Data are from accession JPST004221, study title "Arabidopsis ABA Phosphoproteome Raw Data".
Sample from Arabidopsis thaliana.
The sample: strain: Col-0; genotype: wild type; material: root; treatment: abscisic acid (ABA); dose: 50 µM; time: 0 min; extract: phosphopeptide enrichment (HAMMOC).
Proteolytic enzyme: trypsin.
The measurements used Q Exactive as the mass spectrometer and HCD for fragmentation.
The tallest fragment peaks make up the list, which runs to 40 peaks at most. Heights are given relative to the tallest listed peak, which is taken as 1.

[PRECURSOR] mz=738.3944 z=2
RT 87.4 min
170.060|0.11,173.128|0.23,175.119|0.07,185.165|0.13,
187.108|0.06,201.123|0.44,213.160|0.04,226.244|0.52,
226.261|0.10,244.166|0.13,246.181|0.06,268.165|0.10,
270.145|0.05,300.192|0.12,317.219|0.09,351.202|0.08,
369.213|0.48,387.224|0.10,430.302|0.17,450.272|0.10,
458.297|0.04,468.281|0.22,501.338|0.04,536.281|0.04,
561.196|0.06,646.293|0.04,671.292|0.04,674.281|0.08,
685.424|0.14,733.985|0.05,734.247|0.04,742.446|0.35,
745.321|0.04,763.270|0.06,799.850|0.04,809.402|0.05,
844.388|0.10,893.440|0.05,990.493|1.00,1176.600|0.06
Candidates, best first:
1) TVVSVPC[Trioxidation]GPSALAVK [0.90]
Mods: trioxidation on C7
Molecular formula: C63H110N16O22S
Matched intensity: 65%
Observed mass: 1474.774 Da
Order taken from the database: T1-V2, P9-S10, V14-K15
Peak annotations: y2 +VK 246.181 | y3 +A 317.219 | y4 +L 430.302 | y5 +A 501.338 | y7 +PS 685.424 | y8 +G 742.446 | y9 +C[Trioxidation] 893.440 | y10 +P 990.493 | y12 +SV 1176.600 | b2 +TV 201.123 | b3 +V 300.192 | b4 +S 387.224 | y11-H2O++ 536.281 | b4-H2O 369.213 | b5-H2O 468.281 | a2 173.128 | VS internal 187.108 | PC[Trioxidation]GPSA internal 561.196